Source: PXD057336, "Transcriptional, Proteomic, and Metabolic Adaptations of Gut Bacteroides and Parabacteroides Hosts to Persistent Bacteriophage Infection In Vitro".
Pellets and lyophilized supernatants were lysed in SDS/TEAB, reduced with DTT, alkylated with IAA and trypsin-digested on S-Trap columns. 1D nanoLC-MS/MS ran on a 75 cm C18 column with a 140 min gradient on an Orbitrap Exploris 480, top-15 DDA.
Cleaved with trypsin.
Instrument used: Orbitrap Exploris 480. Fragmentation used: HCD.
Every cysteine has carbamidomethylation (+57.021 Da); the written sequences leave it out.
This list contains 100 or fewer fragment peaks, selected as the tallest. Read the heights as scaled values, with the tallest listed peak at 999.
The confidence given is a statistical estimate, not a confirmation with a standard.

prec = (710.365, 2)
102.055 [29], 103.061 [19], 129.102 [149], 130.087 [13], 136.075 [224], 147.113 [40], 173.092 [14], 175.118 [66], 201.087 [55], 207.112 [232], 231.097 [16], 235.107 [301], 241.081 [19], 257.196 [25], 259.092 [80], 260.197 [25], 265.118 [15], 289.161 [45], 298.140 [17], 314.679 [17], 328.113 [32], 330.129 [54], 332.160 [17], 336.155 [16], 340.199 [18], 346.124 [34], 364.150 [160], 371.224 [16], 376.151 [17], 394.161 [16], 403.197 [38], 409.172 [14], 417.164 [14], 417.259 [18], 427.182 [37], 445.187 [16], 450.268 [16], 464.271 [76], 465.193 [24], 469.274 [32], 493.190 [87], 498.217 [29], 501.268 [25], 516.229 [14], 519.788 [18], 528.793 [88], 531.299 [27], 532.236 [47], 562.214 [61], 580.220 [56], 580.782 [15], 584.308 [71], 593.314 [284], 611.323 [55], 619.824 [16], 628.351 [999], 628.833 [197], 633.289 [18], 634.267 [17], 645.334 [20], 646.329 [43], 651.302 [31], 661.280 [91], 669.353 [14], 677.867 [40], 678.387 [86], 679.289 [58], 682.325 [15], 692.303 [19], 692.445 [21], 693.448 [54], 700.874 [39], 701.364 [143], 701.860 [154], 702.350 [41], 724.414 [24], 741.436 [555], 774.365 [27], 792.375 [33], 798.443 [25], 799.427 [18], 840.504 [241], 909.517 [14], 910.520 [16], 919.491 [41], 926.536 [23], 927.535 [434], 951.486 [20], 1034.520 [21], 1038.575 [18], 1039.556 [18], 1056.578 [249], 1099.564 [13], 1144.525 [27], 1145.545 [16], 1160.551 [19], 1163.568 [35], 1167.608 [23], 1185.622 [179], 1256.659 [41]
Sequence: YAEESVLPNKNR
Estimated confidence: firm, 99%
Elemental formula: C61H98N18O21
Calculated monoisotopic mass: 1418.7154 Da
Explained intensity: 80%
Bond coverage: 11 of 11
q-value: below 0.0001
Identified fragments: 628.351 is y5, 741.436 is y6, 927.535 is y8, 235.107 is b2, 593.314 is y10++, 1056.578 is y9, 840.504 is y7, 207.112 is a2, 136.075 is Y immonium, 628.833 is y11++, 1185.622 is y10, 364.150 is b3, 701.860 is prec-H2O++ isotope, 701.364 is prec-H2O++, 661.280 is b6-H2O, 528.793 is y9++, 493.190 is b4, 259.092 is internal-EE, 464.271 is y8++, 584.308 is y10-H2O++, 175.118 is y1, 562.214 is b5-H2O, 679.289 is b6, 580.220 is b5, 201.087 is internal-AE, 611.323 is y5-NH3, 330.129 is internal-AEE, 289.161 is y2, 1256.659 is y11, 346.124 is internal-EES, 792.375 is b7, 328.113 is internal-EES-H2O, 102.055 is E immonium, 531.299 is y4, 774.365 is b7-H2O, 724.414 is y6-NH3, 1167.608 is y10-H2O, 241.081 is internal-EE-H2O, 417.259 is y3, 1038.575 is y9-H2O, 1039.556 is y9-NH3, 519.788 is y9-H2O++, 340.199 is internal-PNK, 231.097 is internal-EE-CO, 336.155 is a3, 371.224 is y6++, 619.824 is y11-H2O++, 173.092 is internal-AE-CO, 417.164 is internal-AEES, 909.517 is y8-H2O